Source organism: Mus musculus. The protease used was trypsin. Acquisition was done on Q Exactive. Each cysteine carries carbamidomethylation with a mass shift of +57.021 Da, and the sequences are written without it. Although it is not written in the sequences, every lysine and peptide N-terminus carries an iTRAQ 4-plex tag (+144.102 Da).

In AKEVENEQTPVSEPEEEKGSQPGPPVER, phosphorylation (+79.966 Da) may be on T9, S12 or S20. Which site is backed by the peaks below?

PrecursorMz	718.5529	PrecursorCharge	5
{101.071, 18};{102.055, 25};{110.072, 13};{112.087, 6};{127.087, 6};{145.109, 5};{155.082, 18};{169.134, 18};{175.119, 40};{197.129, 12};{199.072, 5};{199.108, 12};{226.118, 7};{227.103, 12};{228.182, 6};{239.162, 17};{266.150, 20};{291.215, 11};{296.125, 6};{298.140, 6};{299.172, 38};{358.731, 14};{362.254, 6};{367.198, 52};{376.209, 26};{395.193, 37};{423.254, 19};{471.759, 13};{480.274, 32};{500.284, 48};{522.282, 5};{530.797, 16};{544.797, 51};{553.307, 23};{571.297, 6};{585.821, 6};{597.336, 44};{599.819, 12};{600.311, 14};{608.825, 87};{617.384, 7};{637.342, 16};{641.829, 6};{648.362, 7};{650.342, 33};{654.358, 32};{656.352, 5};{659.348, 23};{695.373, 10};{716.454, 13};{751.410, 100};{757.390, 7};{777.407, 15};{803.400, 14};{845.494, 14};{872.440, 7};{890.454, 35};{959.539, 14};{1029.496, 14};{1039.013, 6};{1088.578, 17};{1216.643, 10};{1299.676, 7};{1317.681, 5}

S12 carries the modification: AKEVENEQTPVS(+79.97)EPEEEKGSQPGPPVER. Ion(s) b9++ at 659.348 and b9 at 1317.681: match for S12, no match for T9. y11++ at 648.362, y13++ at 777.407 and y15++ at 890.454 can be matched with the modification on S12, but not with it on S20.

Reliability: strong, 90%
Alternative assignments: AKEVENEQT(+79.97)PVSEPEEEKGSQPGPPVER - very weak, 10%
Fragment matches (best match): 101.07 [imm. Q], 102.06 [imm. E], 112.09 [imm. R-NH3], 127.09 [int PG-CO], 145.11 [whole tag], 155.08 [int PG], 169.13 [int PV-CO], 175.12 [y1], 197.13 [int PV], 199.11 [int TP], 226.12 [int QP], 227.10 [int EP], 299.17 [y5++], 358.73 [b4++], 376.21 [y7++], 423.25 [b5++], 471.76 [b6-NH3++], 480.27 [b6++], 500.28 [y4], 544.80 [b7++], 597.34 [y5], 599.82 [b8-H2O++], 600.31 [b8-NH3++], 608.83 [b8++], 617.38 [b3], 648.36 [y11++], 650.34 [b9-H2O++], 654.36 [y6], 659.35 [b9++], 716.45 [b4], 751.41 [y7], 757.39 [int PEEEK], 777.41 [y13++], 845.49 [b5], 890.45 [y15++], 959.54 [b6], 1039.01 [y18-H3PO4++], 1088.58 [b7], 1216.64 [b8], 1299.68 [b9-H2O], 1317.68 [b9]